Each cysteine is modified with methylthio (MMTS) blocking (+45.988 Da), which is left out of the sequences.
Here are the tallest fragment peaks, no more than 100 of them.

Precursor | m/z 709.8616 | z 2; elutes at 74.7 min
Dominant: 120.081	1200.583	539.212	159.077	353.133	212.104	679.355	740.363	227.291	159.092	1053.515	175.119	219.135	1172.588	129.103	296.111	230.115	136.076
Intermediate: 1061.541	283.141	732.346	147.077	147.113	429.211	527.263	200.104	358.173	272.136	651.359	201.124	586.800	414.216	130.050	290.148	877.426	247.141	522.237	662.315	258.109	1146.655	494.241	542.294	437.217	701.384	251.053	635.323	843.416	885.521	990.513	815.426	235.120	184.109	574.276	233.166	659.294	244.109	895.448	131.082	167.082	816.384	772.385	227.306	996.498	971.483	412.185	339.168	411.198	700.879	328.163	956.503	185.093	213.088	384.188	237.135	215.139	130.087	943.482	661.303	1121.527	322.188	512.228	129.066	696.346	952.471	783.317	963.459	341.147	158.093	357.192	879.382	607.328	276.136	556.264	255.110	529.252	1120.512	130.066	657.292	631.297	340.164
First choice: TGAQAIHPGYGFLS (0.90)
PTMs: none
Error: +6.8 ppm
Precursor neutral mass: 1417.709 Da
Order not fixed by the main ion series: T1-G2, P8-Y10, L13-S14
Peak annotations:
120.081	immonium F
129.066	int. GA
131.082	a2
136.076	immonium Y
159.077	b2
200.104	int. AQ
201.124	y2-H2O
212.104	b3-H2O
219.135	y2
230.115	b3
235.120	int. HP
322.188	int. AIH
328.163	int. GAQA
340.164	b4-H2O
341.147	b4-NH3
358.173	b4
411.198	b5-H2O
412.185	b5-NH3
429.211	b5
522.237	int. PGYGF
527.263	b11^2+
542.294	b6
635.323	int. PGYGFL
651.359	a7
679.355	b7
740.363	y7
815.426	b9-H2O
877.426	y8
990.513	y9
996.498	b10
1053.515	b11
1061.541	y10
1172.588	y11-NH3
1200.583	b12

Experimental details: The sample was obtained from Arabidopsis thaliana. Protease for the digest: trypsin. The peptide ions were fragmented by HCD; the mass spectrometer was Orbitrap Exploris 480.